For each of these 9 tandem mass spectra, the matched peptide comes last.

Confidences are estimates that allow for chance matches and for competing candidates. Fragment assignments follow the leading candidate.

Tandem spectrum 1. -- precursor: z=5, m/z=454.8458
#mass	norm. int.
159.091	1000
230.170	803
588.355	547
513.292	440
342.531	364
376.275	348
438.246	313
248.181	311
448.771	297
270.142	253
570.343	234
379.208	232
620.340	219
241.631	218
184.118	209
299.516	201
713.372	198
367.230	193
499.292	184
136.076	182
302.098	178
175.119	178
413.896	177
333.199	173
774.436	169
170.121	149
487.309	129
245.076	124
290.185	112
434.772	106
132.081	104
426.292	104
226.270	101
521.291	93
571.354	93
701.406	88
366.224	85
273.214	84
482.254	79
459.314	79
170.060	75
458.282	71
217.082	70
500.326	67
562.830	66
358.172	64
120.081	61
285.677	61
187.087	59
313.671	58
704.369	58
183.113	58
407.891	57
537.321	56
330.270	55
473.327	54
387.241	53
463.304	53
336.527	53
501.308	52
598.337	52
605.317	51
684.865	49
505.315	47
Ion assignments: imm(W) at 159.091; cleaved tag at 230.170; y3 at 588.355; b5²⁺ at 513.292; b5³⁺ at 342.531; y1 at 376.275; b4²⁺ at 448.771; b3²⁺ at 270.142; y3-H2O at 570.343; y4-NH3²⁺ at 379.208; b7²⁺ at 620.340; b2²⁺ at 241.631; b1²⁺ at 184.118; b4³⁺ at 299.516; b9²⁺ at 713.372; b1 at 367.230; internal DEG at 302.098; b7³⁺ at 413.896; y4 at 774.436; internal K[TMT6plex]E at 487.309; internal DE at 245.076; internal K[TMT6plex]EVD at 701.406; b2 at 482.254; y2 at 459.314; internal DE-CO at 217.082; b6²⁺ at 562.830; y3-H2O²⁺ at 285.677; b9-H2O²⁺ at 704.369; b8²⁺ at 684.865
Proposed sequence: [TMT6plex]-HDGK[TMT6plex]EVDEGAWET[Dehydrated]K[TMT6plex]
Confidence: 85%
Also possible: none
Modifications: a TMT 6/10/11-plex tag on the N-terminus, a TMT 6/10/11-plex tag on K4, dehydration on T13 and a TMT 6/10/11-plex tag on K14
Error: -0.9 ppm
From protein: Protein LYRIC (MTDH, Q86UE4)
Precursor neutral mass: 2269.193 Da

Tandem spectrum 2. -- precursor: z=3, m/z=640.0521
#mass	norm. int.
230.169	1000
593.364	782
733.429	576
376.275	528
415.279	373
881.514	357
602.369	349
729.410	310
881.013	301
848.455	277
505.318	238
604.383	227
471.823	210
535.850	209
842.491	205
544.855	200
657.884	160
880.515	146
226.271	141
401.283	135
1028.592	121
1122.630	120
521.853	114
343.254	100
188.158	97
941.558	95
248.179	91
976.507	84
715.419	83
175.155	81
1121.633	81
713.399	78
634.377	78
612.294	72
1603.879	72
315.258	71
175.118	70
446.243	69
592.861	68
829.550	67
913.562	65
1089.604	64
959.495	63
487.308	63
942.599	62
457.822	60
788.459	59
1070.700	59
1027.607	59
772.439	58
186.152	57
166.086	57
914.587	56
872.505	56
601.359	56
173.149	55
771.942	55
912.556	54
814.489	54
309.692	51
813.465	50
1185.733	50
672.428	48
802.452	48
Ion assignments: cleaved tag at 230.169; b6²⁺ at 593.364; y4 at 733.429; y1 at 376.275; b3²⁺ at 415.279; y5 at 848.455; y2 at 505.318; y3 at 604.383; b4²⁺ at 471.823; b5²⁺ at 535.850; b7²⁺ at 657.884; b1 at 343.254; y6 at 976.507; y4-H2O at 715.419; prec-NH3³⁺ at 634.377; a1 at 315.258; b3 at 829.550; y7 at 1089.604; y6-NH3 at 959.495; y2-H2O at 487.308; y9²⁺ at 788.459; b5 at 1070.700; b9²⁺+i at 772.439; b9²⁺ at 771.942; b6 at 1185.733
Proposed sequence: [TMT6plex]-LK[TMT6plex]ELQN[Deamidated]EVEK[TMT6plex]
Confidence: 99%
Also possible: none
Modifications: a TMT 6/10/11-plex tag on the N-terminus, a TMT 6/10/11-plex tag on K2, deamidation on N6 and a TMT 6/10/11-plex tag on K10
Error: -2.4 ppm
Precursor neutral mass: 1917.134 Da

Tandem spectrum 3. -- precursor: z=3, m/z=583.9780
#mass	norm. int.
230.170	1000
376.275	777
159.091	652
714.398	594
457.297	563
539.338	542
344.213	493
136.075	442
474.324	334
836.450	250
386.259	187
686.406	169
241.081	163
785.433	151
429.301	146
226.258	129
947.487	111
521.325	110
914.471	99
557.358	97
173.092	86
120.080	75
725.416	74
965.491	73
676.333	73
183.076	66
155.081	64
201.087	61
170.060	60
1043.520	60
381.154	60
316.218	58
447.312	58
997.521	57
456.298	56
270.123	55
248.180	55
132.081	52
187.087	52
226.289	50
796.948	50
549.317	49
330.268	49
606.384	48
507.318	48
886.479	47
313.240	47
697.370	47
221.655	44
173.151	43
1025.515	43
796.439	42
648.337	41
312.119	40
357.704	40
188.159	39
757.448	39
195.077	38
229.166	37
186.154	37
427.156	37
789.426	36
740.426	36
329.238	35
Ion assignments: cleaved tag at 230.170; y1 at 376.275; imm(W) at 159.091; b4 at 714.398; b2 at 457.297; y2 at 539.338; b1 at 344.213; imm(Y) at 136.075; y4 at 836.450; a4 at 686.406; internal EE[Dehydrated] at 241.081; b5 at 785.433; a2 at 429.301; y5-H2O at 947.487; y2-H2O at 521.325; b6 at 914.471; a3 at 557.358; internal EA-CO at 173.092; y3 at 725.416; y5 at 965.491; internal EA-H2O at 183.076; internal EA at 201.087; a1 at 316.218; a7 at 997.521; a6 at 886.479; b4-NH3 at 697.370; b7 at 1025.515; internal AEE[Dehydrated] at 312.119
Proposed sequence: [TMT6plex]-NLQEAEE[Dehydrated]WYK[TMT6plex]
Confidence: 85%
Also possible: none
Modifications: a TMT 6/10/11-plex tag on the N-terminus, dehydration on E7 and a TMT 6/10/11-plex tag on K10
Error: -1.0 ppm
Precursor neutral mass: 1748.912 Da

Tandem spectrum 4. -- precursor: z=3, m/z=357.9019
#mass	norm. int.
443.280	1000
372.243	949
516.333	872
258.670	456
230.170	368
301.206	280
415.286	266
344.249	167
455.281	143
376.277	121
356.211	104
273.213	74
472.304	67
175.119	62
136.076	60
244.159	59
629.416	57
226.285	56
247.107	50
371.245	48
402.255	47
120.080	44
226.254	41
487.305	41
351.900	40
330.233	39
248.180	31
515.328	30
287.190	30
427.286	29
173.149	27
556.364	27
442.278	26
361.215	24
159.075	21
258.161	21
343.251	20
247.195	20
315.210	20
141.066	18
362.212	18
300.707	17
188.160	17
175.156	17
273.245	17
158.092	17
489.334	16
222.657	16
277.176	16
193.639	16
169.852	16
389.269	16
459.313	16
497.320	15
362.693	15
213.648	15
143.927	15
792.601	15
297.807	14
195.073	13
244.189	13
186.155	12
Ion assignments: b3 at 443.280; b2 at 372.243; y3 at 516.333; y3²⁺ at 258.670; cleaved tag at 230.170; b1 at 301.206; a3 at 415.286; a2 at 344.249; y1 at 376.277; a1 at 273.213; y4 at 629.416; prec-H2O³⁺ at 351.900; b4 at 556.364; y4²⁺ at 315.210; internal GT[Dehydrated] at 141.066; y2 at 459.313
Proposed sequence: [TMT6plex]-AAALGT[Dehydrated]K[TMT6plex]
Confidence: 90%
Also possible: none
Modifications: a TMT 6/10/11-plex tag on the N-terminus, dehydration on T6 and a TMT 6/10/11-plex tag on K7
Error: -1.4 ppm
From protein: Replication factor C subunit 1 (RFC1, P35251)
Precursor neutral mass: 1070.684 Da

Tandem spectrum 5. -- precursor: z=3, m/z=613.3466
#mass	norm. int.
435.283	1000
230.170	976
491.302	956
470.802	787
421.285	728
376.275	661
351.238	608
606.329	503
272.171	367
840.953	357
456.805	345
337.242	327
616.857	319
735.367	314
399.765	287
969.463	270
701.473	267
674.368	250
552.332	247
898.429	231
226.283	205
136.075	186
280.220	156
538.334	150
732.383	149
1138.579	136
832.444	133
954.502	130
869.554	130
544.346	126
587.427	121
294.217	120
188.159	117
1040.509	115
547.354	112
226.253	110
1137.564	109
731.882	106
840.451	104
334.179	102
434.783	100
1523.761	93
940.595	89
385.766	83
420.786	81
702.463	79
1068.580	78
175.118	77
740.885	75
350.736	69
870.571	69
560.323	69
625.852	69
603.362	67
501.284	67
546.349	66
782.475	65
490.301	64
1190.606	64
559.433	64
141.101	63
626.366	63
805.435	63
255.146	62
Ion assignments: b4²⁺ at 435.283; cleaved tag at 230.170; y2 at 491.302; b5²⁺ at 470.802; y1 at 376.275; b2²⁺ at 351.238; y3 at 606.329; b7²⁺ at 616.857; y4 at 735.367; b3²⁺ at 399.765; y6 at 969.463; b2 at 701.473; b8²⁺ at 674.368; b6²⁺ at 552.332; y5 at 898.429; imm(Y) at 136.075; b9²⁺+i at 732.383; b4 at 869.554; b1 at 587.427; b1²⁺ at 294.217; y7 at 1040.509; y8 at 1137.564; b9²⁺ at 731.882; b5 at 940.595; a1 at 559.433
Proposed sequence: [TMT6plex]-K[TMT6plex]NPAAYEN[Deamidated]DK[TMT6plex]
Confidence: 99%
Also possible: none
Modifications: a TMT 6/10/11-plex tag on the N-terminus, a TMT 6/10/11-plex tag on K1, deamidation on N8 and a TMT 6/10/11-plex tag on K10
Error: -0.6 ppm
From protein: Cytochrome b-c1 complex subunit 8 (UQCRQ, O14949)
Precursor neutral mass: 1837.018 Da

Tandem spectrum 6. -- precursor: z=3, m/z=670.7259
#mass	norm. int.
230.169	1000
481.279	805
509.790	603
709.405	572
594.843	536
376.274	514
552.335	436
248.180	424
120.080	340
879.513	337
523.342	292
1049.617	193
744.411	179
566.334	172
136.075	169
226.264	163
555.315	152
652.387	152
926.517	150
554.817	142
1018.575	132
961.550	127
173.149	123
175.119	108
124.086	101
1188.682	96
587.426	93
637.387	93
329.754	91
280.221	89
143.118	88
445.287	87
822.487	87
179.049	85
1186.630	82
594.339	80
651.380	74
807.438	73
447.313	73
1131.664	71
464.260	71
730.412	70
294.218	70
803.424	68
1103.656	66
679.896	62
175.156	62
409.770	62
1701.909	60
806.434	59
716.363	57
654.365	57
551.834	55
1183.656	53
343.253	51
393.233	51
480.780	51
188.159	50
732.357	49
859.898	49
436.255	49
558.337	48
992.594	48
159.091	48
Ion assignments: cleaved tag at 230.169; b4²⁺ at 481.279; b5²⁺ at 509.790; y4 at 709.405; b7²⁺ at 594.843; y1 at 376.274; imm(F) at 120.080; y6 at 879.513; y2 at 523.342; y8 at 1049.617; b10²⁺ at 744.411; b6²⁺ at 566.334; y3 at 652.387; b5 at 1018.575; b4 at 961.550; b7 at 1188.682; b1 at 587.426; y5 at 822.487; b8²⁺ at 651.380; b6 at 1131.664; b1²⁺ at 294.218; a6 at 1103.656; b9²⁺ at 679.896; y7 at 992.594
Proposed sequence: [TMT6plex]-K[TMT6plex]VC[Carbamidomethyl]N[Deamidated]GIGIGEFK[TMT6plex]
Confidence: 98%
Also possible: none
Modifications: a TMT 6/10/11-plex tag on the N-terminus, a TMT 6/10/11-plex tag on K1, carbamidomethylation on C3, deamidation on N4 and a TMT 6/10/11-plex tag on K12
Error: -1.5 ppm
From protein: Epidermal growth factor receptor (EGFR, P00533)
Precursor neutral mass: 2009.156 Da

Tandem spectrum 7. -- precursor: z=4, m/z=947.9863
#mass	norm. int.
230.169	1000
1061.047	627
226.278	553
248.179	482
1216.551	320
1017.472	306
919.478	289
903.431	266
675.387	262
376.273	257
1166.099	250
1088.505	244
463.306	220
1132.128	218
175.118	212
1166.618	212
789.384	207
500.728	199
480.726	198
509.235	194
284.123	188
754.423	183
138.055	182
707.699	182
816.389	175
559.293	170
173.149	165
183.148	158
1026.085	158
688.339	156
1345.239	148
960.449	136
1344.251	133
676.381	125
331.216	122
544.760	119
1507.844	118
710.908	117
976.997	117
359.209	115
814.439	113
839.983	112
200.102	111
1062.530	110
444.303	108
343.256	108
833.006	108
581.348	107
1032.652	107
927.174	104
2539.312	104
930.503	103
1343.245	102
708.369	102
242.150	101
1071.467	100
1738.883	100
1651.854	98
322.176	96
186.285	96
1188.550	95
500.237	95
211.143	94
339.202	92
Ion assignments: cleaved tag at 230.169; y16²⁺ at 1061.047; b10 at 1216.551; b8 at 1017.472; y13²⁺ at 919.478; b6 at 903.431; y4 at 675.387; y1 at 376.273; y18²⁺ at 1166.099; b9 at 1088.505; y2 at 463.306; b5 at 789.384; internal PAD at 284.123; y10²⁺ at 754.423; y16³⁺ at 707.699; b3 at 559.293; internal PL-CO at 183.148; b4 at 688.339; b7 at 960.449; a1 at 331.216; y10 at 1507.844; y9²⁺ at 710.908; y14²⁺ at 976.997; b1 at 359.209; internal AQ at 200.102; y6²⁺ at 581.348; y5 at 1032.652; internal QI at 242.150; b9-NH3 at 1071.467; internal PL at 211.143; internal IQP at 339.202
Proposed sequence: [TMT6plex]-EAEETNGGAQIQPLPADC[Carbamidomethyl]GISSATEK[TMT6plex]PDSK[TMT6plex] isolated at M+1
Confidence: 98%
Also possible: none
Modifications: a TMT 6/10/11-plex tag on the N-terminus, carbamidomethylation on C18, a TMT 6/10/11-plex tag on K26 and a TMT 6/10/11-plex tag on K30
From protein: ERBB receptor feedback inhibitor 1 (ERRFI1, Q9UJM3)
Precursor neutral mass: 3787.916 Da (M+1 peak)

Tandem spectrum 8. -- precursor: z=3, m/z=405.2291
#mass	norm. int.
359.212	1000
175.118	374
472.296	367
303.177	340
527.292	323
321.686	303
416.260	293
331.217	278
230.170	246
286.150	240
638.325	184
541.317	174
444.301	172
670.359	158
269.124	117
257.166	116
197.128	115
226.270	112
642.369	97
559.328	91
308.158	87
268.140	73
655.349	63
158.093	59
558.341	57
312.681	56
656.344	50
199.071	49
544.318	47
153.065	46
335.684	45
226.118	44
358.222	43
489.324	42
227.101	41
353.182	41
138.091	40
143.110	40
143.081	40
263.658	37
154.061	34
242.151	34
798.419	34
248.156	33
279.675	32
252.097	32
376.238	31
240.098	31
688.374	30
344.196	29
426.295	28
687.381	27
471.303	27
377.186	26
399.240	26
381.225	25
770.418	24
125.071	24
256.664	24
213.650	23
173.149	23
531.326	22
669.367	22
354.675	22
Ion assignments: b1 at 359.212; y1 at 175.118; b2 at 472.296; y2 at 303.177; y4-NH3 at 527.292; y3 at 416.260; a1 at 331.217; cleaved tag at 230.170; y2-NH3 at 286.150; y5-NH3 at 638.325; b3-H2O at 541.317; a2 at 444.301; b4 at 670.359; b3 at 559.328; y5 at 655.349; y1-NH3 at 158.093; internal SE[Dehydrated] at 199.071; y4 at 544.318; internal E[Dehydrated]QI at 353.182; internal QI at 242.151; b5 at 798.419; internal E[Dehydrated]Q at 240.098; a5 at 770.418
Proposed sequence: [TMT6plex]-ELSE[Dehydrated]QIQR
Confidence: 85%
Also possible: none
Modifications: a TMT 6/10/11-plex tag on the N-terminus and dehydration on E4
Error: -0.9 ppm
From protein: Ezrin (EZR, P15311)
Precursor neutral mass: 1212.665 Da

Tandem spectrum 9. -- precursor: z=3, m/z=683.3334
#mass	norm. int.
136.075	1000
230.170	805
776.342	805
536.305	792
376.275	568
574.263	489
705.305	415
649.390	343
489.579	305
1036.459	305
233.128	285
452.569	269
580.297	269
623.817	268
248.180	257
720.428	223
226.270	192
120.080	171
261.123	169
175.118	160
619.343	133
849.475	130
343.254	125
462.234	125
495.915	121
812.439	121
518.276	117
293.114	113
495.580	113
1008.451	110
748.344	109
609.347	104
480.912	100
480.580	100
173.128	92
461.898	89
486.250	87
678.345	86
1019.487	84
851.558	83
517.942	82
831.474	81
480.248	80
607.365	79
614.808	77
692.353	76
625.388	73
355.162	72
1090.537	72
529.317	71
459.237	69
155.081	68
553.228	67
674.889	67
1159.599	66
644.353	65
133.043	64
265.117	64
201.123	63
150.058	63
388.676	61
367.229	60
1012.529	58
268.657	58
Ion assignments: imm(Y) at 136.075; cleaved tag at 230.170; b5 at 776.342; y2 at 536.305; y1 at 376.275; b3 at 574.263; b4 at 705.305; y3 at 649.390; b7 at 1036.459; internal PY-CO at 233.128; y4 at 720.428; internal PY at 261.123; y5 at 849.475; internal YE at 293.114; a5 at 748.344; b2 at 459.237; internal PYYE at 553.228; imm(C(cam)) at 133.043; internal YE-CO at 265.117; y6 at 1012.529; y2²⁺ at 268.657
Proposed sequence: [TMT6plex]-DNN[Deamidated]MAPYYEALC[Carbamidomethyl]K[TMT6plex]
Confidence: 95%
Also possible: [TMT6plex]-DN[Deamidated]NMAPYYEALC[Carbamidomethyl]K[TMT6plex] (confidence 5%)
Modifications: a TMT 6/10/11-plex tag on the N-terminus, deamidation on N3, carbamidomethylation on C12 and a TMT 6/10/11-plex tag on K13
Error: -0.6 ppm
From protein: 26S proteasome non-ATPase regulatory subunit 6 (PSMD6, Q15008)
Precursor neutral mass: 2046.978 Da

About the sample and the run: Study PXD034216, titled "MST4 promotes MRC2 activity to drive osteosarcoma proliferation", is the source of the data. The origin of the sample is Homo sapiens. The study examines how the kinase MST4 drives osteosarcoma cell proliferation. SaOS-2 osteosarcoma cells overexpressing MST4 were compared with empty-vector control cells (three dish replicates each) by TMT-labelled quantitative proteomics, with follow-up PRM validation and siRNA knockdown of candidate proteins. Digest: trypsin. Peptides were fragmented with HCD and the spectra were recorded on Orbitrap Fusion.